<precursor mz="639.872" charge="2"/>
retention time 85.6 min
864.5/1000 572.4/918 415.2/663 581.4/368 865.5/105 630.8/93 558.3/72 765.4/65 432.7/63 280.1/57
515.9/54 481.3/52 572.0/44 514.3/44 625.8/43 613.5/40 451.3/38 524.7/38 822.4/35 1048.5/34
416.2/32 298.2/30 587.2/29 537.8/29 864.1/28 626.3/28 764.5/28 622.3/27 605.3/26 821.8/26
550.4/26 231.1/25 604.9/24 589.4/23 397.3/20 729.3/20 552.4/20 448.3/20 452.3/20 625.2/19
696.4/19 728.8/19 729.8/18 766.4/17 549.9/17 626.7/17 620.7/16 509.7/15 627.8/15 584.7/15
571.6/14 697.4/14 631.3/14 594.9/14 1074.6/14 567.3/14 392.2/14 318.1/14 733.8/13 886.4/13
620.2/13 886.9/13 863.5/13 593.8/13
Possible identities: {"(tmtpro)-FNAQVPSIV": 0.99}
PTMs: a TMTpro tag on the N-terminus
Calculated mass: 1277.7304 Da
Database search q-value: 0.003
Species: Streptomyces formicae
Specificity: one end was not made by the enzyme
Order not shown by the fragments: F1-Q4, P6-S7, I8-V9
Peak labels: 864.5 b(5); 415.2 y(4); 865.5 b(5) isotope; 630.8 precursor-H2O 2+; 765.4 b(4); 514.3 y(5); 1048.5 b(7); 416.2 y(4) isotope; 231.1 y(2); 397.3 y(4)-H2O; 766.4 b(4) isotope

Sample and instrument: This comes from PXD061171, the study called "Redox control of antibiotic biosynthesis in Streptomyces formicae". Biological source: Streptomyces formicae. The sample: material: whole-cell biomass; medium: SFM agar; time: 5 days growth. Proteolysis: trypsin. Precursors were fragmented using CID; instrument: Orbitrap Eclipse. Fragments were measured at unit resolution, so match them within 0.5 m/z.